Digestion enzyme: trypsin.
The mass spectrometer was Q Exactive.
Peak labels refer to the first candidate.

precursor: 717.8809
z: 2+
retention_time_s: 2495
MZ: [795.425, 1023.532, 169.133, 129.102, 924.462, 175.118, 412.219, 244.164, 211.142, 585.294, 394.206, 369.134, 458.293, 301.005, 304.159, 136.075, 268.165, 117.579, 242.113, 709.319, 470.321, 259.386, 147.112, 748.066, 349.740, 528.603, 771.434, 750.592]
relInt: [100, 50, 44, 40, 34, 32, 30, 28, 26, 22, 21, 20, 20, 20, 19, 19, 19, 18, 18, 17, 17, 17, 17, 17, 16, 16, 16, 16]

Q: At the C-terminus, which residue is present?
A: Residue: arginine (R).

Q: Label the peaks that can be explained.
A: [(175.118, "y(1) +R"), (304.159, "y(2) +E"), (585.294, "y(5) +PPS"), (795.425, "y(7) +PL"), (924.462, "y(8) +E"), (1023.532, "y(9) +V"), (242.113, "b(3) +SGP"), (412.219, "b(5) +VA"), (394.206, "b(5)-H2O"), (211.142, "internal PL"), (268.165, "internal PVA")]

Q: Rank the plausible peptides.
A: SGPVAVEPLPPSER [near certain]